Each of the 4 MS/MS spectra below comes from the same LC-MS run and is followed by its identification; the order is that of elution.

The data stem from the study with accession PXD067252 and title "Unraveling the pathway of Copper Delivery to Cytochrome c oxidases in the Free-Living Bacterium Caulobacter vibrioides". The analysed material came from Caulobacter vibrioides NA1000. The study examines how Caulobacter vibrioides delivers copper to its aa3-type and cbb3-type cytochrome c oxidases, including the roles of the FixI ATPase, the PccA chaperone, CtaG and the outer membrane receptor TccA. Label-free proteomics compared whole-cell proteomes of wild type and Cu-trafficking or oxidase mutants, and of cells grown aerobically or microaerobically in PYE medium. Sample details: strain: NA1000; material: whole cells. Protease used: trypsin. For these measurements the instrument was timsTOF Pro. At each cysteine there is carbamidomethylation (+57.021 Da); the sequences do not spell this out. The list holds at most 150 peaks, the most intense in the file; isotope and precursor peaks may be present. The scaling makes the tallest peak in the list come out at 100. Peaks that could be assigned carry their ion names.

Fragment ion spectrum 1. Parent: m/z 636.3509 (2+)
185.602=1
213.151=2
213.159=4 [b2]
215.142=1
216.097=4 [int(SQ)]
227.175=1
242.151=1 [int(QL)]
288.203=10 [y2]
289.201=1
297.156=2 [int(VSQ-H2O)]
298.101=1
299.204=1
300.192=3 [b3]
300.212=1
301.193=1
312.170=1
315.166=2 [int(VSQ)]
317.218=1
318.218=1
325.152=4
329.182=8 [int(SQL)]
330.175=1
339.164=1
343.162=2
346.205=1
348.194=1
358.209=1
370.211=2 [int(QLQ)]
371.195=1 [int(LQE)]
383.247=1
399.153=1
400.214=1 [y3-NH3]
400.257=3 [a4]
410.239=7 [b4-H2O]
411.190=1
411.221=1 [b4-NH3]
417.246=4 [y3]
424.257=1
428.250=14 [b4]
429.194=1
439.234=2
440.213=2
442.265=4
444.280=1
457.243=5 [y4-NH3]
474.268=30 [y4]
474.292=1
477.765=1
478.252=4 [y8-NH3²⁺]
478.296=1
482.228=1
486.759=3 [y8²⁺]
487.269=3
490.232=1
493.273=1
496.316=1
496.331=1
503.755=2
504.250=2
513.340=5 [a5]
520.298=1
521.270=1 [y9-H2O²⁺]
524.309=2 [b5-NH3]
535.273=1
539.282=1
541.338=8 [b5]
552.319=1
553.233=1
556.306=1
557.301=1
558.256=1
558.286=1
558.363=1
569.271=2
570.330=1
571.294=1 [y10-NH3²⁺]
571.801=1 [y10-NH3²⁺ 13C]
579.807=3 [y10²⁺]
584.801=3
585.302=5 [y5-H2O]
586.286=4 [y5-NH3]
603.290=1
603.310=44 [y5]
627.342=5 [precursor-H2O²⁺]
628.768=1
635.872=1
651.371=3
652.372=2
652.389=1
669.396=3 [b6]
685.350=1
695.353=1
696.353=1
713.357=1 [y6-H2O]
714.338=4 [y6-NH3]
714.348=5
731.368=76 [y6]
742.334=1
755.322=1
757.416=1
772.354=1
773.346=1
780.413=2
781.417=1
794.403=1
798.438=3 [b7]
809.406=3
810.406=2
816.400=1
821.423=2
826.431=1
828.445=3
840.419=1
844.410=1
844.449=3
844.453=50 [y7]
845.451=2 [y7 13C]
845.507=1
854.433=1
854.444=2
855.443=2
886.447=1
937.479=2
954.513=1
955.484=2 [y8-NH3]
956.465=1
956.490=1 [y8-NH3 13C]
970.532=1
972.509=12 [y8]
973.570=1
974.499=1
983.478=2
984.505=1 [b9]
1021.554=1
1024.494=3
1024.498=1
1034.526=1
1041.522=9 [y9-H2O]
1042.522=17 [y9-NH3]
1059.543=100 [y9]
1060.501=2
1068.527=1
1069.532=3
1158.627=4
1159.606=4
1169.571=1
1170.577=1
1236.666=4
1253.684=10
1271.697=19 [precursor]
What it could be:
1. LVSQLQEGEIR | near certain

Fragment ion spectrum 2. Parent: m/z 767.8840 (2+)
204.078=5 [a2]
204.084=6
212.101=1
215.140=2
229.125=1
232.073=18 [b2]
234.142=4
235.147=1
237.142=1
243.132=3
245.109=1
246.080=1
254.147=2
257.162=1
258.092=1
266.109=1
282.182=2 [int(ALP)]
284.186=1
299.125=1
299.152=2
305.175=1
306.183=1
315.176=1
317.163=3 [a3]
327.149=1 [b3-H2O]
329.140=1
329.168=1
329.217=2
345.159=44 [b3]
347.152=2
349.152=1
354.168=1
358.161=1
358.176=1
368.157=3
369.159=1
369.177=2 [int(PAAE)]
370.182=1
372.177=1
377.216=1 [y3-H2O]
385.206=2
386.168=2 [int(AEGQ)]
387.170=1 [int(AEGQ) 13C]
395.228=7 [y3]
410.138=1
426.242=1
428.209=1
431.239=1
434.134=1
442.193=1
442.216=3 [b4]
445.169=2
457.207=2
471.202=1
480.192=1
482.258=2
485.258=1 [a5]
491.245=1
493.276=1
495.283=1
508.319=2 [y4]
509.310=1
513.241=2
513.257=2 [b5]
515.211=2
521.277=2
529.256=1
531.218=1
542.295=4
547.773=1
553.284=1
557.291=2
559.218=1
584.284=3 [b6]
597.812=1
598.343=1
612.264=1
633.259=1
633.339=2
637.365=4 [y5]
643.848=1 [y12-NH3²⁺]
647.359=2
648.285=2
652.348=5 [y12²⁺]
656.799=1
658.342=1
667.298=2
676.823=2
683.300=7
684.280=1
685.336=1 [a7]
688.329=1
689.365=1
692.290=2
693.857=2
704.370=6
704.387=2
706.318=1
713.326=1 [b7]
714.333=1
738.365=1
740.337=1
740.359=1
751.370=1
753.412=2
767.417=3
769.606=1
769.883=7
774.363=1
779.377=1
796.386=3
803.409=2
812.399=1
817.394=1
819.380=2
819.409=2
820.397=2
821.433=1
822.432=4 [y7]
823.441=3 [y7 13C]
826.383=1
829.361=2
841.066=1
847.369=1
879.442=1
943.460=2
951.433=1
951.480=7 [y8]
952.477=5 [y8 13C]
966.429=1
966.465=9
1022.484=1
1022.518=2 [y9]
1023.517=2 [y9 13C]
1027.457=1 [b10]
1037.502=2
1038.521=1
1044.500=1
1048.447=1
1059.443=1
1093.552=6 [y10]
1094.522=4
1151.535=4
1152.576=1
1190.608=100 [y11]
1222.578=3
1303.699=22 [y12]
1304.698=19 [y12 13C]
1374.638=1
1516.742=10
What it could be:
1. CALPAAEGQEIFTK | near certain

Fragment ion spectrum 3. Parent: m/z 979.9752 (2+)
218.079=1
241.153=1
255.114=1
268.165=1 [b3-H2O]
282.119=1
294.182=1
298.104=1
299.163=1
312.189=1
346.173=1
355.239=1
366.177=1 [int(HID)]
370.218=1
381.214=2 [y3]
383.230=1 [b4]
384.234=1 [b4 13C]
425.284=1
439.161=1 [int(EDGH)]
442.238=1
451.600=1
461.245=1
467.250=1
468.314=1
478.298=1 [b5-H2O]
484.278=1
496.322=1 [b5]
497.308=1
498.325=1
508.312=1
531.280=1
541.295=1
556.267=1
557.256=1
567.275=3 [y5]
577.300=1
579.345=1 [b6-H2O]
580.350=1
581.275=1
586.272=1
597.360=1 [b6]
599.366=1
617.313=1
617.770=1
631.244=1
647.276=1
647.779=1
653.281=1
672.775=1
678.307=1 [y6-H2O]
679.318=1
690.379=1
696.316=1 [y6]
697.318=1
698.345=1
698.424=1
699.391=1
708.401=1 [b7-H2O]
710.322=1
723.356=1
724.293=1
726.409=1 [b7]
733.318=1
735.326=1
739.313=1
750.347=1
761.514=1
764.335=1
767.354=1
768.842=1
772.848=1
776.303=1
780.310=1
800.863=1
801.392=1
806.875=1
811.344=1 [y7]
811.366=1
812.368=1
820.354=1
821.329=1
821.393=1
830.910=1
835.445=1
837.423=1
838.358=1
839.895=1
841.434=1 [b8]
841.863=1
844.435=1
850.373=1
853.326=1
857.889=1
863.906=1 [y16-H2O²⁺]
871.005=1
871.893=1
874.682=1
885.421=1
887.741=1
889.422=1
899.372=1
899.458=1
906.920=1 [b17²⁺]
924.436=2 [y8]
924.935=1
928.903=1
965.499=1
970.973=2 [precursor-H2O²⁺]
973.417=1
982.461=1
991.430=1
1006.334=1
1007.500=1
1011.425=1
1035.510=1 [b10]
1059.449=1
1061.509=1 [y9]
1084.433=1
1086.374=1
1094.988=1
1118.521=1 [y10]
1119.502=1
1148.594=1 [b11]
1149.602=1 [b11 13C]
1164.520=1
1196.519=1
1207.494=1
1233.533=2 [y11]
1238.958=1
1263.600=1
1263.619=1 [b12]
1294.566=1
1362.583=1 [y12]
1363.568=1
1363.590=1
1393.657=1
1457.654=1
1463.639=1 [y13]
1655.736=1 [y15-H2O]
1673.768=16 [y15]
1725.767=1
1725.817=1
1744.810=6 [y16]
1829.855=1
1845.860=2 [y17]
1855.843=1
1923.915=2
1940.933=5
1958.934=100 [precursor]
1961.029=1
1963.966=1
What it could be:
1. LTAPLTEDGHIDEGEYAK | very likely

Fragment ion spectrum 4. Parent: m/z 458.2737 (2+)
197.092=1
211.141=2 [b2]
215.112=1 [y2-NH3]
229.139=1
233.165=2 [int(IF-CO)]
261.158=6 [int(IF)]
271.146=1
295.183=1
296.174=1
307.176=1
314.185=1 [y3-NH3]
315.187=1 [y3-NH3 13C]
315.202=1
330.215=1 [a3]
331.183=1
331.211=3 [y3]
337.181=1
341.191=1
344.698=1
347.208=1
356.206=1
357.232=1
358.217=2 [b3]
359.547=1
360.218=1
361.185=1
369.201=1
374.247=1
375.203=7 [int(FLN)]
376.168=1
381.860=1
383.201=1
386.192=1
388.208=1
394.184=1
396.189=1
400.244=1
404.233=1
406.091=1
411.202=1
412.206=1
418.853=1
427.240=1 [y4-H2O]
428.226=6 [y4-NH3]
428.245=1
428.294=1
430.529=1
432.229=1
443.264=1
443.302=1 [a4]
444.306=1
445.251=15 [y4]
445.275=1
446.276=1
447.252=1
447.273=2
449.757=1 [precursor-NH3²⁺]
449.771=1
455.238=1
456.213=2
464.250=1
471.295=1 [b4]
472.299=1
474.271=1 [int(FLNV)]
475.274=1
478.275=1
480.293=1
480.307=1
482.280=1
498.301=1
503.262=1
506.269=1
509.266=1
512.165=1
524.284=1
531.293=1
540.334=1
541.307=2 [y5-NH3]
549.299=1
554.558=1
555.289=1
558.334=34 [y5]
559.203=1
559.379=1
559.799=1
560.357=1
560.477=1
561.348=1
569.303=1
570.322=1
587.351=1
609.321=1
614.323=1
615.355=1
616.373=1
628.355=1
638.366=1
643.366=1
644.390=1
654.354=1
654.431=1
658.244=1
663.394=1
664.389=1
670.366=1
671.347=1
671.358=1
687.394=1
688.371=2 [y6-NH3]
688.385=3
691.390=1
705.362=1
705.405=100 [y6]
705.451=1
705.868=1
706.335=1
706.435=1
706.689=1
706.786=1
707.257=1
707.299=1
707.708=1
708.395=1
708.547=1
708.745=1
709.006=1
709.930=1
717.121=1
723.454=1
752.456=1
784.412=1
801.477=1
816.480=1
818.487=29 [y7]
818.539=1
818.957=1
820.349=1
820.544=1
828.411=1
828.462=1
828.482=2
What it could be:
1. PIFLNVGR | near certain